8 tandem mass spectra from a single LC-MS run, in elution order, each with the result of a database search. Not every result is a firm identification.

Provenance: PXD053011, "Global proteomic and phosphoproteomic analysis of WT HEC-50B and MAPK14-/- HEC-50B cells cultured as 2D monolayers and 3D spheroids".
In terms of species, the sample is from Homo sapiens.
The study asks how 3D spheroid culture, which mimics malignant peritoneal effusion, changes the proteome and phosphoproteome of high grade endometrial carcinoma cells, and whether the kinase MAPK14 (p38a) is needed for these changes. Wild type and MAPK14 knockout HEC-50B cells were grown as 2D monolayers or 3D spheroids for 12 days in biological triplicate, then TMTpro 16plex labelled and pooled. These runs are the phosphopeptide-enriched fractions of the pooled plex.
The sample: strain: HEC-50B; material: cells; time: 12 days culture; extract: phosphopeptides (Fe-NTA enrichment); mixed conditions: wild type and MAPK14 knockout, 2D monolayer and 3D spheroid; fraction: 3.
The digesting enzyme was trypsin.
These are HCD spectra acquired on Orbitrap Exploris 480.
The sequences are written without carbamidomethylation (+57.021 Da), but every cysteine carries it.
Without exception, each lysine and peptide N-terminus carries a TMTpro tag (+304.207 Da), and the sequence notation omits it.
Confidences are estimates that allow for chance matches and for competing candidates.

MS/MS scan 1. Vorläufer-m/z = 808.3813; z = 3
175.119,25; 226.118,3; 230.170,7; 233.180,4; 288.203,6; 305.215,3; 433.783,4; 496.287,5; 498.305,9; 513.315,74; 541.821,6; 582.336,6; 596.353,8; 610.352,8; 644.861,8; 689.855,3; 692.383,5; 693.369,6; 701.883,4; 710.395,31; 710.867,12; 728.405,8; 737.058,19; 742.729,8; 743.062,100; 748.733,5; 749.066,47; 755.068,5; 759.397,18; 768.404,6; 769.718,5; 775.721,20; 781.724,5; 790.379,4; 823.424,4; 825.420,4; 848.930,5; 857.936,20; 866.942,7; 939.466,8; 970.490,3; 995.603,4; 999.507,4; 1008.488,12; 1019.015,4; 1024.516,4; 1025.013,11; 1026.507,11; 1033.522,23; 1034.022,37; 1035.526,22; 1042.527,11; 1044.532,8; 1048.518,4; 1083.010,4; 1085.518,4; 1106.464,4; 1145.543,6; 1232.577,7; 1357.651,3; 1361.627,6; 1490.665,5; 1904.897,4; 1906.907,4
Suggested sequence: KEESHS(+79.97)NDQS(+79.97)PQIR - confident
Peak annotations: 513.315 -> y4 | 710.395 -> y6-H3PO4 | 175.119 -> y1 | 775.721 -> parent-H3PO4^3 | 759.397 -> b8-H3PO4^2 | 498.305 -> b3^2 | 610.352 -> b5^2 | 644.861 -> b6-H3PO4^2 | 939.466 -> y8-H3PO4 | 288.203 -> y2 | 541.821 -> b4^2 | 582.336 -> y5-H3PO4 | 496.287 -> y4-NH3 | 433.783 -> b2^2 | 823.424 -> b9-H3PO4^2 | 995.603 -> b3 | 825.420 -> y7-H3PO4 | 701.883 -> b7-H3PO4^2 | 1106.464 -> y9-H3PO4 | 305.215 -> tag ion

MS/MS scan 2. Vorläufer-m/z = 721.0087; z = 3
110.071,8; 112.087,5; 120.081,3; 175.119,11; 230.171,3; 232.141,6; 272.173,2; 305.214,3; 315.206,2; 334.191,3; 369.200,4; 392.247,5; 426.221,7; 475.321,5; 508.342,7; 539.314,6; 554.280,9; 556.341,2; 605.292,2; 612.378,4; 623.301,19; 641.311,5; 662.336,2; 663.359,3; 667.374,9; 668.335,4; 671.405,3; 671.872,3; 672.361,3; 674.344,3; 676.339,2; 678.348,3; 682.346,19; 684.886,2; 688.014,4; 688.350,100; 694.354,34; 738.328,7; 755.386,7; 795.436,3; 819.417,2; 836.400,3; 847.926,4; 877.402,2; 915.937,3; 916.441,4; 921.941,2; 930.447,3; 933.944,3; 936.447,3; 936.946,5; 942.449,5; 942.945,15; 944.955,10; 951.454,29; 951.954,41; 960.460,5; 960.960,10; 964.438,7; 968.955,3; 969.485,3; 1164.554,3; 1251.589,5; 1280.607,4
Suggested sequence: SFQQSSLSRDS(+79.97)QGHGR - probable; SFQQSSLS(+79.97)RDSQGHGR - unlikely
Peak annotations, assuming the first: 688.350 -> parent-H3PO4^3 | 623.301 -> y6-H3PO4 | 175.119 -> y1 | 554.280 -> y5 | 667.374 -> b3 | 110.071 -> imm(H) | 738.328 -> y7-H3PO4 | 426.221 -> y4 | 755.386 -> b11-H3PO4^2 | 539.314 -> b2 | 232.141 -> y2 | 392.247 -> b1 | 112.087 -> imm(R-NH3) | 847.926 -> b13-H3PO4^2 | 369.200 -> y3 | 305.214 -> tag ion | 795.436 -> b4 | 836.400 -> y15-H3PO4^2 | 120.081 -> imm(F) | 663.359 -> b9^2 | 819.417 -> b12-H3PO4^2

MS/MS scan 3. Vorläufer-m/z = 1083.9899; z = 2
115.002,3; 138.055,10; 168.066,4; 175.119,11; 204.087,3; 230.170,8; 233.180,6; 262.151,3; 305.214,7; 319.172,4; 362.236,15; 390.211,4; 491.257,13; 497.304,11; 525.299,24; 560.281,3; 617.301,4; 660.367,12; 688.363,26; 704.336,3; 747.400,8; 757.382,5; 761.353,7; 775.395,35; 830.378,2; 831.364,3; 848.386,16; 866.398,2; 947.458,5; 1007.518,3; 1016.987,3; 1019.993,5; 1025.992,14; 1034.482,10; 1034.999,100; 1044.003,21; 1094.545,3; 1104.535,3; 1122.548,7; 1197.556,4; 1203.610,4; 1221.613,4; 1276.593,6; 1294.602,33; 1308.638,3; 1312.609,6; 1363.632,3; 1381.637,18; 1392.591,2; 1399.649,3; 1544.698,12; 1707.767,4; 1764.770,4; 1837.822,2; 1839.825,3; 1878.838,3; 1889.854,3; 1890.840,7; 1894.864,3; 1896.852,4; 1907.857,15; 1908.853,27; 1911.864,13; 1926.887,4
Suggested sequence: GYYSPYSVSGSGS(+79.97)TAGSR - probable
Peak annotations: 1034.999 -> parent-H3PO4^2 | 775.395 -> b4 | 1294.602 -> y14-H3PO4 | 688.363 -> b3 | 525.299 -> b2 | 1381.637 -> y15-H3PO4 | 848.386 -> y10-H3PO4 | 362.236 -> b1 | 491.257 -> y5 | 660.367 -> a3 | 1544.698 -> y16-H3PO4 | 497.304 -> a2 | 175.119 -> y1 | 1034.482 -> y12-H3PO4 | 747.400 -> a4 | 305.214 -> tag ion | 1122.548 -> b7 | 761.353 -> y9-H3PO4 | 757.382 -> b4-H2O | 947.458 -> y11-H3PO4 | 319.172 -> y3 | 390.211 -> y4 | 1203.610 -> b8-H2O | 1707.767 -> y17-H3PO4 | 617.301 -> y7-H3PO4 | 1221.613 -> b8 | 1197.556 -> y13-H3PO4 | 1104.535 -> b7-H2O | 1308.638 -> b9 | 262.151 -> y2 | 704.336 -> y8-H3PO4 | 560.281 -> y6-H3PO4 | 1894.864 -> b17-H3PO4 | 1094.545 -> a7 | 1392.591 -> y14

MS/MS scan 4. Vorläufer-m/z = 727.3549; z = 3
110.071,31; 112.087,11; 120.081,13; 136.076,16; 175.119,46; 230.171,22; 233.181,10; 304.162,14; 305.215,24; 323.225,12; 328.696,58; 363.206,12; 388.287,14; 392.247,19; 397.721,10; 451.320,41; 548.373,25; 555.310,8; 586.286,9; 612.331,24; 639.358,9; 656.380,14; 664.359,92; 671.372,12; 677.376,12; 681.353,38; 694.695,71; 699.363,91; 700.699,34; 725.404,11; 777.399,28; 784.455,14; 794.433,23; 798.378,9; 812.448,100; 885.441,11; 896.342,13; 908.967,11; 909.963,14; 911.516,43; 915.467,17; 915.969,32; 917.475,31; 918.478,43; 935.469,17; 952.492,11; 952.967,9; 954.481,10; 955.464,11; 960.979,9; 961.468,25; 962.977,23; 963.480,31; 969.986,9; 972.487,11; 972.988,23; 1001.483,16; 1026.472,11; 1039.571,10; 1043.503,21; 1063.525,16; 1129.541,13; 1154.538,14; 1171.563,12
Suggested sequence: SYGSLVQSACS(+79.97)PVRER - confident
Peak annotations: 812.448 -> b5 | 699.363 -> b4 | 694.695 -> parent-H3PO4^3 | 328.696 -> y5^2 | 175.119 -> y1 | 911.516 -> b6 | 681.353 -> b4-H2O | 612.331 -> b3 | 305.215 -> tag ion | 794.433 -> b5-H2O | 1043.503 -> y9-H3PO4 | 392.247 -> b1 | 136.076 -> imm(Y) | 784.455 -> a5 | 304.162 -> y2 | 656.380 -> y5 | 671.372 -> a4 | 1171.563 -> y10-H3PO4 | 363.206 -> y6-H3PO4^2 | 725.404 -> y6-H3PO4 | 885.441 -> y7-H3PO4 | 112.087 -> imm(R-NH3) | 1039.571 -> b7 | 954.481 -> b15-H3PO4^2 | 639.358 -> y5-NH3 | 586.286 -> y10-H3PO4^2 | 555.310 -> b2

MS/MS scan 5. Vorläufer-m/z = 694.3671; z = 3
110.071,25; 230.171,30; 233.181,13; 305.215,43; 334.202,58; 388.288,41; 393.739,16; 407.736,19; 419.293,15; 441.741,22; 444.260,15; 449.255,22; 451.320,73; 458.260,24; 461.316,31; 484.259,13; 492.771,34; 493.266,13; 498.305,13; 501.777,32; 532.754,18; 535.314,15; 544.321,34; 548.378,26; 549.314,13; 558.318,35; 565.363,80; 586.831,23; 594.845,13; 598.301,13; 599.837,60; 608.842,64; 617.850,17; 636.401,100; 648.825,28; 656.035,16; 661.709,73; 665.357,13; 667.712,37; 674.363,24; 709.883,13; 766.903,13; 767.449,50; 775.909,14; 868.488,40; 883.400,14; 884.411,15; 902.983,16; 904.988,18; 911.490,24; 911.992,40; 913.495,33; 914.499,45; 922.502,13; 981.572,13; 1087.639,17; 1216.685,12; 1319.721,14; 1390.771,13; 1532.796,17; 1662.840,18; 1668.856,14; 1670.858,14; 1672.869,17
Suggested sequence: RHS(+79.97)FTSLTMANK - confident
Peak annotations: 636.401 -> y3 | 565.363 -> y2 | 451.320 -> y1 | 661.709 -> parent-H3PO4^3 | 608.842 -> b8-H3PO4^2 | 334.202 -> b3-H3PO4^2 | 305.215 -> tag ion | 868.488 -> y5 | 558.318 -> b7-H3PO4^2 | 501.777 -> b6-H3PO4^2 | 461.316 -> b1 | 648.825 -> b8-H2O^2 | 110.071 -> imm(H) | 458.260 -> b5-H3PO4^2 | 674.363 -> b9-H3PO4^2 | 407.736 -> b4-H3PO4^2 | 1532.796 -> b11-H3PO4 | 598.301 -> b7-H2O^2 | 766.903 -> b11-H3PO4^2 | 709.883 -> b10-H3PO4^2 | 981.572 -> y6 | 1216.685 -> b8-H3PO4

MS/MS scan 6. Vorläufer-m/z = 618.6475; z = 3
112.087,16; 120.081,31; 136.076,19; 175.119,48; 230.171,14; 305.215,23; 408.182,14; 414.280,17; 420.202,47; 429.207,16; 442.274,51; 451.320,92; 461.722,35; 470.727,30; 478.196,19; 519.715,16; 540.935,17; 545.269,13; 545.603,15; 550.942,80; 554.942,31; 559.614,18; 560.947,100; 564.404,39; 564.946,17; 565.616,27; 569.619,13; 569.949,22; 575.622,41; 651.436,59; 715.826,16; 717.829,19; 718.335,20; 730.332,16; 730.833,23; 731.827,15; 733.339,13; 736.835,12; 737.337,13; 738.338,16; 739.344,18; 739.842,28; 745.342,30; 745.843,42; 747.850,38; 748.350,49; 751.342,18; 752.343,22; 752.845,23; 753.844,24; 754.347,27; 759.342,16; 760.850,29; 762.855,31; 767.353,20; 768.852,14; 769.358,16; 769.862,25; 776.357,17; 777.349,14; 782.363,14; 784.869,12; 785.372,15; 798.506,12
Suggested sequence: HSS(+79.97)SGDTFSLK - possible; HSSS(+79.97)GDTFSLK - unlikely; HS(+79.97)SSGDTFSLK - unlikely
Peak annotations, assuming the first: 451.320 -> y1 | 651.436 -> y3 | 442.274 -> b1 | 564.404 -> y2 | 120.081 -> imm(F) | 305.215 -> tag ion | 478.196 -> b6^2 | 414.280 -> a1 | 429.207 -> b6-H3PO4^2 | 519.715 -> b7-H2O^2 | 798.506 -> y4

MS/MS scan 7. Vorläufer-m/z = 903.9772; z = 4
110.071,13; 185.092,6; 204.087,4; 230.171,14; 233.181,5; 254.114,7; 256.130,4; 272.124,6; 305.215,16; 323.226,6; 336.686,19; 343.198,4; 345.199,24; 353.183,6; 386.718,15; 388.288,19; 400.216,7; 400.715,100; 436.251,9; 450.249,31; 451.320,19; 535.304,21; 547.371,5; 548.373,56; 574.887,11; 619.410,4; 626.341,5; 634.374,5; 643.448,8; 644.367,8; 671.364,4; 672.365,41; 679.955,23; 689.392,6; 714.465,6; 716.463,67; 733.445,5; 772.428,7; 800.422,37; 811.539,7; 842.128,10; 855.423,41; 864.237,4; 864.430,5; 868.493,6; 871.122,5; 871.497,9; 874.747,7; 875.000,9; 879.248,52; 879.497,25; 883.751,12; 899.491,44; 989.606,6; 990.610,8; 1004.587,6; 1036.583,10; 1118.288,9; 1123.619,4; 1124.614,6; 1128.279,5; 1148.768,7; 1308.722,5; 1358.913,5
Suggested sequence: TEHQVPSSVSSPDDAM(+15.99)VS(+79.97)PLKPAPK - likely; TEHQVPSSVSS(+79.97)PDDAM(+15.99)VSPLKPAPK - unlikely; TEHQVPSS(+79.97)VSSPDDAM(+15.99)VSPLKPAPK - unlikely
Peak annotations, assuming the first: 400.715 -> b4^2 | 716.463 -> y4 | 548.373 -> y2 | 899.491 -> b5 | 672.365 -> b3 | 800.422 -> b4 | 450.249 -> b5^2 | 679.955 -> y7^2 | 535.304 -> b2 | 336.686 -> b3^2 | 451.320 -> y1 | 305.215 -> tag ion | 110.071 -> imm(H) | 574.887 -> y5^2 | 1036.583 -> y14-H3PO4^2 | 871.497 -> a5 | 643.448 -> internal PLK | 644.367 -> a3 | 772.428 -> a4 | 254.114 -> internal PSS-H2O | 1148.768 -> y5 | 811.539 -> internal PLKPA | 185.092 -> internal PS | 714.465 -> y8-H3PO4^2 | 272.124 -> internal PSS | 1358.913 -> y7 | 1308.722 -> y20-H3PO4^2 | 626.341 -> b9-H2O^2 | 619.410 -> y3 | 1123.619 -> y16-H3PO4^2

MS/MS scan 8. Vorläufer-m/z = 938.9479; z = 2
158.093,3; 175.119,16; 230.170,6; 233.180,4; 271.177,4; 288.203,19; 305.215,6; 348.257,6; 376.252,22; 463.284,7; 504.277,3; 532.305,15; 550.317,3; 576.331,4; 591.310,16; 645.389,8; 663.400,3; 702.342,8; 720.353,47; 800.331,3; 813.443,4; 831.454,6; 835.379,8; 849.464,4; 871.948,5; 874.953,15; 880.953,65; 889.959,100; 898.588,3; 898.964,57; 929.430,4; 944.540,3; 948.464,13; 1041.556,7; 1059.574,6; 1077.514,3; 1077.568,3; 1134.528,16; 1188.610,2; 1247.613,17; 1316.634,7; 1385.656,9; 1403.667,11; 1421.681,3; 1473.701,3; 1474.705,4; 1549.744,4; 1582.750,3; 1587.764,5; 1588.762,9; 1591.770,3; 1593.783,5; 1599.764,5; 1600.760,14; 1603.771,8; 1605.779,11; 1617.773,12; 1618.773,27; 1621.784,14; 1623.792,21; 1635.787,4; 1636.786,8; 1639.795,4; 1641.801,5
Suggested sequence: ASS(+79.97)LGEIDESSELR - confident
Peak annotations: 889.959 -> parent-H3PO4^2 | 720.353 -> y6 | 376.252 -> b1 | 288.203 -> y2 | 1247.613 -> y11 | 175.119 -> y1 | 591.310 -> y5 | 1134.528 -> y10 | 532.305 -> b3-H3PO4 | 948.464 -> y8 | 1403.667 -> y13-H3PO4 | 702.342 -> y6-H2O | 645.389 -> b4-H3PO4 | 835.379 -> y7 | 1316.634 -> y12-H3PO4 | 463.284 -> b2 | 348.257 -> a1 | 831.454 -> b6-H3PO4 | 305.215 -> tag ion | 1059.574 -> b8-H3PO4 | 929.430 -> b6 | 271.177 -> y2-NH3 | 944.540 -> b7-H3PO4 | 1077.514 -> y9 | 158.093 -> y1-NH3 | 504.277 -> y4 | 1188.610 -> b9-H3PO4